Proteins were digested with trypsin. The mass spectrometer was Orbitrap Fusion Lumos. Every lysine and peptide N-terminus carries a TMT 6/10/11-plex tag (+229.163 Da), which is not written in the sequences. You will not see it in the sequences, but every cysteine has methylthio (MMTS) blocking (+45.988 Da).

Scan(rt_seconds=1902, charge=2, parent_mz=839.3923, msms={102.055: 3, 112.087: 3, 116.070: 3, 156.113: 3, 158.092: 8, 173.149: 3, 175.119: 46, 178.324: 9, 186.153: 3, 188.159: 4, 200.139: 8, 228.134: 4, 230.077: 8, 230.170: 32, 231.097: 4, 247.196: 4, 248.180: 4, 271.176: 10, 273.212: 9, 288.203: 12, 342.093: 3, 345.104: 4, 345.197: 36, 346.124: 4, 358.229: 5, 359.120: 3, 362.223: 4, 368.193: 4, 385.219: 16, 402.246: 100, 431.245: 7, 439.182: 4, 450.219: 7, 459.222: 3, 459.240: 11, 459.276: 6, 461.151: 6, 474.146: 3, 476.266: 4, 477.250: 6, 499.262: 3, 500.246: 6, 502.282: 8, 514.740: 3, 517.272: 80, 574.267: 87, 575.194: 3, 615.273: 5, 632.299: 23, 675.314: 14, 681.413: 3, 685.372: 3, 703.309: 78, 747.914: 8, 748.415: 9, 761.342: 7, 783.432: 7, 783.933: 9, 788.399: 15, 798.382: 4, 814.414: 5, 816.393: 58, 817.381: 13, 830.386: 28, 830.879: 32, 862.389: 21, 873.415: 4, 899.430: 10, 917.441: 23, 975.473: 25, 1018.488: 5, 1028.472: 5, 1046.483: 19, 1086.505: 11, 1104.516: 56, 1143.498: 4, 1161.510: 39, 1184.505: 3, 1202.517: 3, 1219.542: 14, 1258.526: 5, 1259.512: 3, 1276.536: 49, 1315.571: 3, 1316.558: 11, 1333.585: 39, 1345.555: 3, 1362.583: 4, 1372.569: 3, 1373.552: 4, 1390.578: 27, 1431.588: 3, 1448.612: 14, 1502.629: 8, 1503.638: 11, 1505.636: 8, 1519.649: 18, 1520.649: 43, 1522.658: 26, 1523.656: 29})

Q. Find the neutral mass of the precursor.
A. Computed: 1676.770 Da. Method: (m/z − 1.00728) × 2.

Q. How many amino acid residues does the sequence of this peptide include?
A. The peptide has 12 residues.

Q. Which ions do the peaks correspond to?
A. 175.119 is y1 +R, 288.203 is y2 +I, 402.246 is y3 +N, 517.272 is y4 +D, 632.299 is y5 +D, 761.342 is y6 +E, 862.389 is y7 +T, 975.473 is y8 +I, 1104.516 is y9 +E, 1219.542 is y10 +D, 1333.585 is y11 +N, 345.197 is b1 +D, 459.240 is b2 +N, 574.267 is b3 +D, 703.309 is b4 +E, 816.393 is b5 +I, 917.441 is b6 +T, 1046.483 is b7 +E, 1161.510 is b8 +D, 1276.536 is b9 +D, 1390.578 is b10 +N, 158.092 is y1-NH3, 271.176 is y2-NH3, 385.219 is y3-NH3, 499.262 is y4-H2O, 500.246 is y4-NH3, 615.273 is y5-NH3, 1086.505 is y9-H2O, 1202.517 is y10-NH3, 1315.571 is y11-H2O, 1316.558 is y11-NH3, 798.382 is b5-H2O, 899.430 is b6-H2O, 1028.472 is b7-H2O, 1143.498 is b8-H2O, 1258.526 is b9-H2O, 1259.512 is b9-NH3, 1372.569 is b10-H2O, 1373.552 is b10-NH3, 431.245 is a2, 675.314 is a4, 788.399 is a5, 1018.488 is a7, 1362.583 is a10, 830.386 is prec-H2O++, 830.879 is prec-NH3++, 200.139 is internal NI-CO, 228.134 is internal NI, 230.077 is internal ND, 231.097 is internal TE, 345.104 is internal DDN, 346.124 is internal TED, 359.120 is internal NDE, 461.151 is internal TEDD, 474.146 is internal EDDN, 102.055 is imm E, 112.087 is imm R-NH3, 230.170 is tag ion

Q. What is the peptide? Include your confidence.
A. DNDEITEDDNIR (0.99)

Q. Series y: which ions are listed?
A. y1, y2, y3, y4, y5, y6, y7, y8, y9, y10 and y11.

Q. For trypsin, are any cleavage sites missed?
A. No, none.

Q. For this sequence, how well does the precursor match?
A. The calculated m/z equals 839.3919; accordingly, the error equals +0.5 ppm.

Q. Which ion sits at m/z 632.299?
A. The peak at m/z 632.299 belongs to y5, i.e. the last 5 residues (DDNIR), charge 1+.